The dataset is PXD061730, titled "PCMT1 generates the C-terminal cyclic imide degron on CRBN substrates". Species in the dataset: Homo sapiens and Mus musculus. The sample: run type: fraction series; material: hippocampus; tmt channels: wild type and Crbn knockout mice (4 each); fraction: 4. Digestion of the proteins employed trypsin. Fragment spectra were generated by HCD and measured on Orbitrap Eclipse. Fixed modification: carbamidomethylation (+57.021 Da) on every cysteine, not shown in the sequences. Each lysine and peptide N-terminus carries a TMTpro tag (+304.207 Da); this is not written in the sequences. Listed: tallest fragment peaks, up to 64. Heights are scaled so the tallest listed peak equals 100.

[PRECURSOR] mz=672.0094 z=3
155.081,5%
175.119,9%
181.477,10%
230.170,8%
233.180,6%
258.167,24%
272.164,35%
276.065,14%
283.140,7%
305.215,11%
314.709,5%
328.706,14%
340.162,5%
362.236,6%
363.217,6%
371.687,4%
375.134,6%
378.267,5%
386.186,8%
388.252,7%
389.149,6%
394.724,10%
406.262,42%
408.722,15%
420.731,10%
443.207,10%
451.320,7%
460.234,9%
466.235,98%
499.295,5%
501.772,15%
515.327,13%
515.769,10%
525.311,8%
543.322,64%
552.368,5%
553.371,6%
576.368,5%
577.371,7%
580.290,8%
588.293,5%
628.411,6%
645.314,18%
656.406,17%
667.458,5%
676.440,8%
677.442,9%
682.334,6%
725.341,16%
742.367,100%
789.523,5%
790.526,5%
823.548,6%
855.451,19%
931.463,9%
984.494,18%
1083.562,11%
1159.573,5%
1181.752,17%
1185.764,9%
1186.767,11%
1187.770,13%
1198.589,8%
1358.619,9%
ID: THLCDVEIPGQGPMR - 0.99
Mods: only the fixed ones; Chemical formula: C79[13C]7H141N23[15N]2O26S2; Precursor error: -1.6 ppm; Matched intensity: 73%; Cleavages seen: 12 of 14; Protein match: Deaminated glutathione amidase (Nit1, Q8VDK1); Taxon: Mus musculus; Measured neutral mass: 2013.006 Da
Peak annotations:
y1: 175.119
y4: 460.234
y5: 588.293
y6: 645.314
y7: 742.367
y7(2+): 371.687
y8: 855.451
y9: 984.494
y10: 1083.562
y11: 1198.589
y12: 1358.619
b1: 406.262
b2: 543.322
b2(2+): 272.164
b3: 656.406
b3(2+): 328.706
b4(2+): 408.722
b5: 931.463
b5(2+): 466.235
b6(2+): 515.769
b7: 1159.573
b7(2+): 580.290
y3-17: 386.186
y4-17: 443.207
y7-17: 725.341
b2-18: 525.311
a1: 378.267
a2: 515.327
a3: 628.411
PG internal: 155.081
CD internal: 276.065
PGQ internal: 283.140
PGQG internal: 340.162
CDV internal: 375.134
LCD internal: 389.149
intact tag: 305.215